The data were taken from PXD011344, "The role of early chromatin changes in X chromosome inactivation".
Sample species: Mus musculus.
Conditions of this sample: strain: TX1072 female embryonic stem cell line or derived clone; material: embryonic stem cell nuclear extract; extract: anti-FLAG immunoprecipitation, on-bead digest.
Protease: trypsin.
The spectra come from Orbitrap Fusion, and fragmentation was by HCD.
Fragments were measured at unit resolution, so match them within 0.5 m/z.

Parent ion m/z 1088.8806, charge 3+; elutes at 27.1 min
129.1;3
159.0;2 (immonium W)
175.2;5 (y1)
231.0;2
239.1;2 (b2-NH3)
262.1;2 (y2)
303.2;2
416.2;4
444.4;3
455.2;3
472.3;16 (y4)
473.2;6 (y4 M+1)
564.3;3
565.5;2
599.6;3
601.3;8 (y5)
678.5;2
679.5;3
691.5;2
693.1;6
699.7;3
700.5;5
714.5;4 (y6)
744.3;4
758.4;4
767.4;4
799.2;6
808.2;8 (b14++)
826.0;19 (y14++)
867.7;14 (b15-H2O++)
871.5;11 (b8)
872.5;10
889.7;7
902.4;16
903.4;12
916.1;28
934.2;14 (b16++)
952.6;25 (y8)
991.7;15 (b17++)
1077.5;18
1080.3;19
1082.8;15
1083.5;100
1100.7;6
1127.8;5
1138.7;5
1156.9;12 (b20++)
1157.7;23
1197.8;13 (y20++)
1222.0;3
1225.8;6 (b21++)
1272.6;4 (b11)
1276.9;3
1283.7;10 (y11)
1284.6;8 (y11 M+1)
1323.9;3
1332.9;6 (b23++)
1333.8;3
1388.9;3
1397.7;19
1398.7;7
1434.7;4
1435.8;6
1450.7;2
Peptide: VRTTLKGDQSWITKHDDSEDHTIEPLSR
How sure: secure
PTMs: none
Molecular formula: C139H222N42O49
Monoisotopic mass: 3263.6171 Da
Precursor error: +0.9 ppm
Intensity explained: 36%
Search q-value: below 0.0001
Residues whose order the peaks leave open: V1-D8, Q9-W11, I12-K14, H15-D16, S18-D20, P25-L26